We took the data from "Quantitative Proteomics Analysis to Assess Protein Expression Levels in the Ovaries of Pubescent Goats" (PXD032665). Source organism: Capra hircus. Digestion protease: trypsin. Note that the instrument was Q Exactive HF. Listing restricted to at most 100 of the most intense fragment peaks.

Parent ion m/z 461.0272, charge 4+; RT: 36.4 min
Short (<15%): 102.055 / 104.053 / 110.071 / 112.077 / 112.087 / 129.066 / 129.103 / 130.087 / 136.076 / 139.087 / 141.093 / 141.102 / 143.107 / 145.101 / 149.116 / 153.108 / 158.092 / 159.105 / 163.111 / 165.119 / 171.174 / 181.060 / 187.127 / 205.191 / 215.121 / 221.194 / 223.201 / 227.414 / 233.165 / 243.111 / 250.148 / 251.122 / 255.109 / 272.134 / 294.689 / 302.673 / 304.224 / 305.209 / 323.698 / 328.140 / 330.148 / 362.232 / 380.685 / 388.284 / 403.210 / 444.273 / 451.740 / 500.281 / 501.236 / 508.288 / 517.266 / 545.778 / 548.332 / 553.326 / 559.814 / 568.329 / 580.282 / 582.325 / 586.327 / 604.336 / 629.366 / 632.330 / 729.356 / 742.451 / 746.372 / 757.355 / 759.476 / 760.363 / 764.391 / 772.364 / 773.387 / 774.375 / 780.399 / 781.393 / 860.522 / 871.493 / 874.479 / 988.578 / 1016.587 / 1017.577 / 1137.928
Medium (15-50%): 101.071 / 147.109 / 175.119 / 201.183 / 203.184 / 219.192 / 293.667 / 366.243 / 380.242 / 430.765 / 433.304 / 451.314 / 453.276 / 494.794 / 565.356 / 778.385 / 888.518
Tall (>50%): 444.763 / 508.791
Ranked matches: {"[iTRAQ8plex]-RQGLEQFINK[iTRAQ8plex]": "almost certain, 99%"}
Modifications: an iTRAQ 8-plex tag on the N-terminus and an iTRAQ 8-plex tag on K10; Measured neutral mass: 1840.080 Da
Fragment assignments:
Q immonium 101.071
E immonium 102.055
R-NH3 immonium 112.087
b3²⁺ 323.698
b4²⁺ 380.242
y1-H2O 433.304
b5²⁺ 444.763
y1 451.314
b6-NH3²⁺ 500.281
b6²⁺ 508.791
y2-NH3 548.332
y2 565.356
b7²⁺ 582.325
b3-NH3 629.366
b4-NH3 742.451
b4 759.476
a5 860.522
b5-NH3 871.493
b5 888.518